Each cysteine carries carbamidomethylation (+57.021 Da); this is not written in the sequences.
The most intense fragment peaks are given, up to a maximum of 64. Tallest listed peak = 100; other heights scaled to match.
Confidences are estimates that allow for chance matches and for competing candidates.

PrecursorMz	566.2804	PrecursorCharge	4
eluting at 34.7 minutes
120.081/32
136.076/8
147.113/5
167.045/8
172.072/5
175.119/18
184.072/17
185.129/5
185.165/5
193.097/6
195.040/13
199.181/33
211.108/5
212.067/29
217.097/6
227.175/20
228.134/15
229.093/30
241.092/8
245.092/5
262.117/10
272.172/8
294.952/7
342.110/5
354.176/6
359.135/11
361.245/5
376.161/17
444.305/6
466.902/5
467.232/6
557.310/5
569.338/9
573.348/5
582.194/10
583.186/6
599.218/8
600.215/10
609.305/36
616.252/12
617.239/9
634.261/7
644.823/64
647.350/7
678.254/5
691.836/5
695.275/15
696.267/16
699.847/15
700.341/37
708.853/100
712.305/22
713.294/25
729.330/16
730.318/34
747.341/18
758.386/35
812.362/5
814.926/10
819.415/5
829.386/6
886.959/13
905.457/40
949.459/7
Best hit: NNFNGSLVQASYQHEELRR (prob. 99%)
Formula: C96H148N32O32 | Monoisotopic mass: 2261.0937 Da | Species: Homo sapiens | Neutral mass: 2261.092 Da
What each peak is:
120.081: F immonium
136.076: Y immonium
172.072: internal NG
175.119: y1
212.067: b2-NH3
228.134: internal VQ
229.093: b2
262.117: internal NF
359.135: b3-NH3
376.161: b3
444.305: y3
573.348: y4
609.305: y9^2
616.252: b6-H2O
617.239: b6-NH3
634.261: b6
644.823: y10^2
699.847: y11-H2O^2
700.341: y11-NH3^2
708.853: y11^2
729.330: b7-H2O
730.318: b7-NH3
747.341: b7
758.386: y12^2
814.926: y13^2
829.386: b8-NH3
886.959: y15^2

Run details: The sample was taken from Homo sapiens. Digestion of the proteins employed trypsin. The technique used to fragment the peptides was HCD.